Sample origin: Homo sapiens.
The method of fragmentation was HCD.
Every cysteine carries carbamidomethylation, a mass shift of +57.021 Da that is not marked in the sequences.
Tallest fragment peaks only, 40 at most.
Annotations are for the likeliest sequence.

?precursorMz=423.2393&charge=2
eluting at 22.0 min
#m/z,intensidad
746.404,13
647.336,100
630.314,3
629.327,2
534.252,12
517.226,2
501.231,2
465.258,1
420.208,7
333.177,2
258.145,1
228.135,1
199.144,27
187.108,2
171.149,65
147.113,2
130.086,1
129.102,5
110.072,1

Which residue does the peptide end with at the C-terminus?
Lysine, i.e. K.

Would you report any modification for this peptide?
No, there is none to report.

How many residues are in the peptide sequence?
8 residues in total.

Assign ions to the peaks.
y1 = 147.113; y3 = 333.177; y4 = 420.208; y5 = 534.252; y6 = 647.336; y7 = 746.404; b2 = 199.144; y1-H2O = 129.102; y1-NH3 = 130.086; y2-H2O = 258.145; y5-NH3 = 517.226; y6-H2O = 629.327; y6-NH3 = 630.314; a2 = 171.149; int. LN = 228.135

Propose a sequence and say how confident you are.
VVLNSGEK
Estimated probability: 99%
Other contenders: nothing close